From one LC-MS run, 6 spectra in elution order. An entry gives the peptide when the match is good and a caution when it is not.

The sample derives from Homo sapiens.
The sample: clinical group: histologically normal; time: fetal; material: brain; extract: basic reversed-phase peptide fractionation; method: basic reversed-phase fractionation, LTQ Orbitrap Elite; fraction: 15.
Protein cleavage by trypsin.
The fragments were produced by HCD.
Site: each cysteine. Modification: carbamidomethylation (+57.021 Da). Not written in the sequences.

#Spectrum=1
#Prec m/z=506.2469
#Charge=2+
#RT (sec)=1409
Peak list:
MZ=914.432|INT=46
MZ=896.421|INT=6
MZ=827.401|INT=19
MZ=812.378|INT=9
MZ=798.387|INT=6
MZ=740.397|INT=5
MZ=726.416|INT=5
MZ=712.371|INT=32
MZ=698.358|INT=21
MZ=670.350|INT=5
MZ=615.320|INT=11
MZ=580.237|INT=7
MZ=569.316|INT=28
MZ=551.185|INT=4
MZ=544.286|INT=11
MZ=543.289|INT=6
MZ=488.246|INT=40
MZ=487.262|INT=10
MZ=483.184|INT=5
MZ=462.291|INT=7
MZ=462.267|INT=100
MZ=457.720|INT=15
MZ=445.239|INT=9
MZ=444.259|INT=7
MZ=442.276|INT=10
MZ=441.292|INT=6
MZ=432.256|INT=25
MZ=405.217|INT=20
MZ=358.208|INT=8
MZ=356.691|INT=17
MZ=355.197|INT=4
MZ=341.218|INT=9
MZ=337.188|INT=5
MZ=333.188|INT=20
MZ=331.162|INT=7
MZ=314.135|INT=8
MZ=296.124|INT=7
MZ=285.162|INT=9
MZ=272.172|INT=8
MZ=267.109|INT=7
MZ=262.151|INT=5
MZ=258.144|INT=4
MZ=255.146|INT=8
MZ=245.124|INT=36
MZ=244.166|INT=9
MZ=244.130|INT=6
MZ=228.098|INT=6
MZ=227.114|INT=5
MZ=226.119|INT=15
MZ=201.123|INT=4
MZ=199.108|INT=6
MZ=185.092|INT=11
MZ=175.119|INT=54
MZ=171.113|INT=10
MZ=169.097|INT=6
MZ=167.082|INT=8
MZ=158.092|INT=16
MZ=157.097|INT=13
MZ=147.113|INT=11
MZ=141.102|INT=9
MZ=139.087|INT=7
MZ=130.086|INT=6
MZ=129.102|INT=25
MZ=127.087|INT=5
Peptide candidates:
#1 PSEEHVASR - 99%
Precursor error: +1.1 ppm
Share of listed intensity explained: 44%
What each peak is:
* 157.097 = a2
* 158.092 = y1-NH3
* 167.082 = b2-H2O
* 171.113 = internal VA
* 175.119 = y1
* 185.092 = b2
* 245.124 = y2-NH3
* 258.144 = internal VAS
* 262.151 = y2
* 267.109 = internal EH
* 285.162 = y5++
* 296.124 = b3-H2O
* 314.135 = b3
* 333.188 = y3
* 432.256 = y4
* 457.720 = y8++
* 483.184 = internal SEEH
* 569.316 = y5
* 580.237 = b5
* 698.358 = y6
* 827.401 = y7
* 896.421 = y8-H2O
* 914.432 = y8

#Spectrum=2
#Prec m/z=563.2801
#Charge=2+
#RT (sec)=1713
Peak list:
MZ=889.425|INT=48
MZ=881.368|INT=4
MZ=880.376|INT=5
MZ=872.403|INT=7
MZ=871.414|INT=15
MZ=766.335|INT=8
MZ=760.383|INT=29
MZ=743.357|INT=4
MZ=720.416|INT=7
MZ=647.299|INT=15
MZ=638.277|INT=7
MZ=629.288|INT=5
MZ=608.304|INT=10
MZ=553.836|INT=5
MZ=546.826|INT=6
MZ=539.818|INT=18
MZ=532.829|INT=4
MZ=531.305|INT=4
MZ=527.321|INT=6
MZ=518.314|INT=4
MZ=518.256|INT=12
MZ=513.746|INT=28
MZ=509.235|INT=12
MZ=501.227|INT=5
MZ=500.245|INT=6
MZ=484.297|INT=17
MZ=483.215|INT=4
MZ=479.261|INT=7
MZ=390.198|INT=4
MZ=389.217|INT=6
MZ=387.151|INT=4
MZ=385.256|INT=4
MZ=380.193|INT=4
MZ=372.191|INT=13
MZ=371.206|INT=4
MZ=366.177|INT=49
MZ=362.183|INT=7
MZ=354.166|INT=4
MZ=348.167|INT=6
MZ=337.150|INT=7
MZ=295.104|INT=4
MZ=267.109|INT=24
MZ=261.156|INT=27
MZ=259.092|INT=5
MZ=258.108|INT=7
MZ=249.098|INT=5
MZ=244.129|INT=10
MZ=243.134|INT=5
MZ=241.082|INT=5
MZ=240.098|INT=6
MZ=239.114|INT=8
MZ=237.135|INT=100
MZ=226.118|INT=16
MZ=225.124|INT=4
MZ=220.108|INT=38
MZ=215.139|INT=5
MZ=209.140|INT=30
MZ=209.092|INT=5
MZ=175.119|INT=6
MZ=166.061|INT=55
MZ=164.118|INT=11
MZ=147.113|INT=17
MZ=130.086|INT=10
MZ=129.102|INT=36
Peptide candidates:
#1 VHELEQ(+0.98)QNK - 55%
#2 VHELEQQ(+0.98)NK - 45%
What each peak is for the first candidate:
* 129.102 = y1-H2O
* 130.086 = y1-NH3
* 147.113 = y1
* 209.140 = a2
* 215.139 = internal EL-CO
* 225.124 = internal EL-H2O
* 237.135 = b2
* 239.114 = internal HE-CO
* 241.082 = internal EQ(+0.98)-H2O
* 243.134 = internal EL
* 244.129 = y2-NH3
* 249.098 = internal HE-H2O
* 258.108 = internal Q(+0.98)Q
* 259.092 = internal EQ(+0.98)
* 261.156 = y2
* 267.109 = internal HE
* 348.167 = b3-H2O
* 362.183 = internal HEL-H2O
* 366.177 = b3
* 371.206 = y3-H2O
* 372.191 = y3-NH3
* 380.193 = internal HEL
* 387.151 = internal EQ(+0.98)Q
* 389.217 = y3
* 479.261 = b4
* 500.245 = y4-H2O
* 501.227 = y4-NH3
* 509.235 = internal HELE
* 513.746 = y8++
* 518.256 = y4
* 608.304 = b5
* 629.288 = y5-H2O
* 647.299 = y5
* 743.357 = y6-NH3
* 760.383 = y6
* 871.414 = y7-H2O
* 872.403 = y7-NH3
* 889.425 = y7

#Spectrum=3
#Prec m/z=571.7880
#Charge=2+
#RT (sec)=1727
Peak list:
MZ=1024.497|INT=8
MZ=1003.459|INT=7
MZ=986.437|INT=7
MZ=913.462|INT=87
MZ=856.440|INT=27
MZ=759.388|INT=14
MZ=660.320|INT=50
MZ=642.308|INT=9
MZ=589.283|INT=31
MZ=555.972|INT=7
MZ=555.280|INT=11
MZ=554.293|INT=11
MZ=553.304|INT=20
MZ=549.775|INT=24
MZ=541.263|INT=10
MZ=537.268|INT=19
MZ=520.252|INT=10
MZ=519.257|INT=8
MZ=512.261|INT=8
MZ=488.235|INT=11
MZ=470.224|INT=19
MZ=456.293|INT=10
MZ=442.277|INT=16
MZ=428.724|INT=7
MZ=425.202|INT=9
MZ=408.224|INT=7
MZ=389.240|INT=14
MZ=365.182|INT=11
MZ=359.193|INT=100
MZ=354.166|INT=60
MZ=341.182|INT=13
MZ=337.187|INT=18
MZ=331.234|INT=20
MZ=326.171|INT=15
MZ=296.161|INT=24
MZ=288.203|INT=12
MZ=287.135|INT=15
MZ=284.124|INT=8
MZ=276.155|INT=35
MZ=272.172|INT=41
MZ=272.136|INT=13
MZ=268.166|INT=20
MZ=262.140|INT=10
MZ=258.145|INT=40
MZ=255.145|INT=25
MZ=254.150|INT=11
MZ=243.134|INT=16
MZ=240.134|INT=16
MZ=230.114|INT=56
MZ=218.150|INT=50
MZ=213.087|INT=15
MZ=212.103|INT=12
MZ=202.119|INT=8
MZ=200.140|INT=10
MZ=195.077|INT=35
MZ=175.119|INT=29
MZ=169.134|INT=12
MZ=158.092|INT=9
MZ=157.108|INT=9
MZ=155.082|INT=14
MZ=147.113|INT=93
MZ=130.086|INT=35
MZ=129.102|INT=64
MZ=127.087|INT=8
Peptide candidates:
#1 TQGPVATEPDK - 99%
Precursor error: -0.1 ppm
Share of listed intensity explained: 54%
What each peak is:
* 127.087 = internal GP-CO
* 129.102 = y1-H2O
* 130.086 = y1-NH3
* 147.113 = y1
* 155.082 = internal GP
* 202.119 = a2
* 212.103 = b2-H2O
* 213.087 = b2-NH3
* 230.114 = b2
* 254.150 = internal GPV
* 262.140 = y2
* 268.166 = internal PVA
* 287.135 = b3
* 341.182 = y3-H2O
* 359.193 = y3
* 428.724 = y8++
* 470.224 = y4-H2O
* 488.235 = y4
* 512.261 = y10-H2O++
* 537.268 = b6-NH3
* 554.293 = b6
* 589.283 = y5
* 642.308 = y6-H2O
* 660.320 = y6
* 759.388 = y7
* 856.440 = y8
* 913.462 = y9
* 1024.497 = y10-NH3

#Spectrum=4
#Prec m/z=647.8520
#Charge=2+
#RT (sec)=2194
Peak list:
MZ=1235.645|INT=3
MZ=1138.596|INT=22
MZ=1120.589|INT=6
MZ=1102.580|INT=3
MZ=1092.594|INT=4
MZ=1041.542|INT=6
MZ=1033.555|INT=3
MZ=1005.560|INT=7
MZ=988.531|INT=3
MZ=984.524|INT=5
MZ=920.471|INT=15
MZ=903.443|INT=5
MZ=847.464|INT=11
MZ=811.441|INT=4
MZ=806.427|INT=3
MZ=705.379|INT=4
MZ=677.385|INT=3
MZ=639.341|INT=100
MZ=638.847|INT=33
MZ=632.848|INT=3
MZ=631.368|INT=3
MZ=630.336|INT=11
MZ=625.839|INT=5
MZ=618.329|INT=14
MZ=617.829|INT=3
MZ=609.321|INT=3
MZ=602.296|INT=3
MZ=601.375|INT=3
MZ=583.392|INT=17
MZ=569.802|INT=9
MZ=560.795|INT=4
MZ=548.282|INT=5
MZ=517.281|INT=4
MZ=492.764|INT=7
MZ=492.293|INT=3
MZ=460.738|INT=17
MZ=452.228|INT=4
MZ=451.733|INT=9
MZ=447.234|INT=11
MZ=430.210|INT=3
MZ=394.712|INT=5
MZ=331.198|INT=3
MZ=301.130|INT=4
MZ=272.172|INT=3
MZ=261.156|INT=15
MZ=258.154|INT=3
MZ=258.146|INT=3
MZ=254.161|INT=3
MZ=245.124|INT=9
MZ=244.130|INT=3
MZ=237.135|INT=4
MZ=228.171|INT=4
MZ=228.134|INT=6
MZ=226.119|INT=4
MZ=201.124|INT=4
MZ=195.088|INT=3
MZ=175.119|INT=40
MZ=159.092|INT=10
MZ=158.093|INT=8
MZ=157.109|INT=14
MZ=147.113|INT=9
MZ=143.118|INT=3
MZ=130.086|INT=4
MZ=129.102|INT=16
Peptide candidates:
#1 RPGHGSLTNISR - 99%
Precursor error: -0.6 ppm
Share of listed intensity explained: 69%
What each peak is:
* 157.109 = y1-H2O
* 158.093 = y1-NH3
* 175.119 = y1
* 195.088 = internal GH
* 201.124 = internal SL
* 228.134 = internal NI
* 237.135 = b2-NH3
* 245.124 = y2-NH3
* 254.161 = b2
* 258.146 = internal GSL
* 394.712 = b8-H2O++
* 451.733 = b9-H2O++
* 452.228 = b9-NH3++
* 460.738 = b9++
* 492.764 = y9++
* 517.281 = b10++
* 560.795 = b11++
* 569.802 = y11++
* 638.847 = precursor-H2O++
* 639.341 = precursor-NH3++
* 677.385 = a7
* 705.379 = b7
* 806.427 = b8
* 847.464 = y8
* 903.443 = b9-NH3
* 920.471 = b9
* 984.524 = y9
* 1005.560 = a10
* 1033.555 = b10
* 1041.542 = y10
* 1092.594 = a11
* 1102.580 = b11-H2O
* 1120.589 = b11
* 1138.596 = y11

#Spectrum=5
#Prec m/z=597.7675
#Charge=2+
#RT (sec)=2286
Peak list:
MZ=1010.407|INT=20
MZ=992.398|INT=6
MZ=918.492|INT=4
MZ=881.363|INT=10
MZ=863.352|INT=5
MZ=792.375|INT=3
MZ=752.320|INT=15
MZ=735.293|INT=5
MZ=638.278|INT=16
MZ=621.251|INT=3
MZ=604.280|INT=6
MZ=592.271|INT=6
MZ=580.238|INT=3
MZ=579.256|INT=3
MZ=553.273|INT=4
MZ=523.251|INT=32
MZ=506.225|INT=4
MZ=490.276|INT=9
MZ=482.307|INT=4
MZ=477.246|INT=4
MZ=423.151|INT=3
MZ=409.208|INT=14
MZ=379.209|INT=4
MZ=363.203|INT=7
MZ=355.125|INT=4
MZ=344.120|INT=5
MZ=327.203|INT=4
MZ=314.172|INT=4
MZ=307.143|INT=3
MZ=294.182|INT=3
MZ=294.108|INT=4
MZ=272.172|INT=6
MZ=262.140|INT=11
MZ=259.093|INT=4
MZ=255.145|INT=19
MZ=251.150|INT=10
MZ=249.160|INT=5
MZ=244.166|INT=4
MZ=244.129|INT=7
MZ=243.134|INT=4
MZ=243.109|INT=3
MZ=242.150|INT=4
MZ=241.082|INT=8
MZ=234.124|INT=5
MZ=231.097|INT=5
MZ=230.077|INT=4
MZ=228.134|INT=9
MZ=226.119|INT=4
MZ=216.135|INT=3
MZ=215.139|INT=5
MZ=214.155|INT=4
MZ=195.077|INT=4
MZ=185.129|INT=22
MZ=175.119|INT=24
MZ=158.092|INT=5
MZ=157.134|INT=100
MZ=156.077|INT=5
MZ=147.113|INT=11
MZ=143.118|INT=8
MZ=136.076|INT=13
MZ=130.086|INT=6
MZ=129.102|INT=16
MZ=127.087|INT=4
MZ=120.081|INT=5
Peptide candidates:
#1 ALEENN(+0.98)NFSR - 80%
#2 ALEENNN(+0.98)FSR - 5%
What each peak is for the first candidate:
* 120.081 = F immonium
* 157.134 = a2
* 158.092 = y1-NH3
* 175.119 = y1
* 185.129 = b2
* 215.139 = internal LE-CO
* 243.134 = internal LE
* 314.172 = b3
* 409.208 = y3
* 506.225 = y4-NH3
* 523.251 = y4
* 621.251 = y5-NH3
* 638.278 = y5
* 735.293 = y6-NH3
* 752.320 = y6
* 863.352 = y7-H2O
* 881.363 = y7
* 992.398 = y8-H2O
* 1010.407 = y8

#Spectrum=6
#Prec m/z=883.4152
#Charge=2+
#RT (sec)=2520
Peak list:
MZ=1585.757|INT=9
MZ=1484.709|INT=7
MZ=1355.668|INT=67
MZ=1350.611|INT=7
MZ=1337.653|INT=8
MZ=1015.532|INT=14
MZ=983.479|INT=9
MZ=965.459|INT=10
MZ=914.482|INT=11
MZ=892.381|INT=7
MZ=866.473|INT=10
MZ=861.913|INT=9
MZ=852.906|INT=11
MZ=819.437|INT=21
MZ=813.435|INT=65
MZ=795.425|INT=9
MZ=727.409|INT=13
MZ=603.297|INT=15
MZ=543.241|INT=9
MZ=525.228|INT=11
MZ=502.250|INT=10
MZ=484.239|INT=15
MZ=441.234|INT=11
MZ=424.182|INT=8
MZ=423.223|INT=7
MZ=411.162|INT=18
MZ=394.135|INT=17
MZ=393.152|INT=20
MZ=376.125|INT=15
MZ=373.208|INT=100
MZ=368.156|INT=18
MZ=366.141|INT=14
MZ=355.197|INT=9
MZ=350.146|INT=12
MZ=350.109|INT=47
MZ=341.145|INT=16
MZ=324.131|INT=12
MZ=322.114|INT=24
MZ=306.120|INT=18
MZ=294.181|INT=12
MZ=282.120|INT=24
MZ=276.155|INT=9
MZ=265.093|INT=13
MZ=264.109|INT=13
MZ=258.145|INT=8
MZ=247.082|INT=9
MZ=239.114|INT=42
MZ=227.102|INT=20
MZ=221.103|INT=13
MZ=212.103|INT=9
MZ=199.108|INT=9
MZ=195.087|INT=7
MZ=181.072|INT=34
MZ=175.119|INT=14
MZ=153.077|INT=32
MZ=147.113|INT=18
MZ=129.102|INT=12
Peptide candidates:
#1 (+43.01)-HTEPNETTPLTEPEK - 99%
Precursor error: -0.4 ppm
Share of listed intensity explained: 60%
What each peak is:
* 129.102 = y1-H2O
* 147.113 = y1
* 153.077 = a1
* 181.072 = b1
* 199.108 = internal TP
* 212.103 = internal PN
* 227.102 = internal EP
* 258.145 = y2-H2O
* 264.109 = b2-H2O
* 276.155 = y2
* 282.120 = b2
* 341.145 = internal EPN
* 355.197 = y3-H2O
* 373.208 = y3
* 393.152 = b3-H2O
* 411.162 = b3
* 441.234 = internal PLTE
* 484.239 = y4-H2O
* 502.250 = y4
* 543.241 = internal PNETT
* 603.297 = y5
* 795.425 = y7-H2O
* 813.435 = y7
* 914.482 = y8
* 1015.532 = y9
* 1337.653 = y12-H2O
* 1355.668 = y12
* 1484.709 = y13
* 1585.757 = y14